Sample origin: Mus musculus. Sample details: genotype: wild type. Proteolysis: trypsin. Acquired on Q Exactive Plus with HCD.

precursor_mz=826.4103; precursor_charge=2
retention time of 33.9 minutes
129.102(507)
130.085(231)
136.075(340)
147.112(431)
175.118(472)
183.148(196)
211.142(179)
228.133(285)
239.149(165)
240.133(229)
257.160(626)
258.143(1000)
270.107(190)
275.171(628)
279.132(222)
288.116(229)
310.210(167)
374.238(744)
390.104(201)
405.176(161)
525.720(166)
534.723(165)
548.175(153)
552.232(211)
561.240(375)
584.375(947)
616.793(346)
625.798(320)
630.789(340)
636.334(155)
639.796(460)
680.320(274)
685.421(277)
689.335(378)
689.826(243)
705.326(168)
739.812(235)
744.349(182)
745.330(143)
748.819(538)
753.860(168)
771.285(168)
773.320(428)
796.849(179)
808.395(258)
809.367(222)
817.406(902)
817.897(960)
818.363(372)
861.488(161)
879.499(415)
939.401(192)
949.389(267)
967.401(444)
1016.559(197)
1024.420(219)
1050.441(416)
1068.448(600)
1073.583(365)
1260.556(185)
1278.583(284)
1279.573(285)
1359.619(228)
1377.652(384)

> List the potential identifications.
#1 EGTYQGHH[Carbamidomethyl]TPIVQK (very likely)

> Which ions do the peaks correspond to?
y1-H2O at 129.102 | y1-NH3 at 130.085 | immonium Y at 136.075 | y1 at 147.112 | internal PI-CO at 183.148 | internal PI at 211.142 | internal VQ at 228.133 | y2-H2O at 257.160 | y2-NH3 at 258.143 | b3-H2O at 270.107 | y2 at 275.171 | b3 at 288.116 | internal PIV at 310.210 | y3 at 374.238 | b9-H2O(2+) at 525.720 | b9(2+) at 534.723 | y5 at 584.375 | b11-H2O(2+) at 630.789 | b11(2+) at 639.796 | b12-H2O(2+) at 680.320 | y6 at 685.421 | b12(2+) at 689.335 | b13-H2O(2+) at 744.349 | a7 at 745.330 | b7 at 773.320 | precursor-H2O(2+) at 817.406 | precursor-NH3(2+) at 817.897 | y7-H2O at 861.488 | y7 at 879.499 | a8 at 939.401 | b8-H2O at 949.389 | b8 at 967.401 | y8 at 1016.559 | b9-H2O at 1050.441 | b9 at 1068.448 | y9 at 1073.583 | b11 at 1278.583 | b12 at 1377.652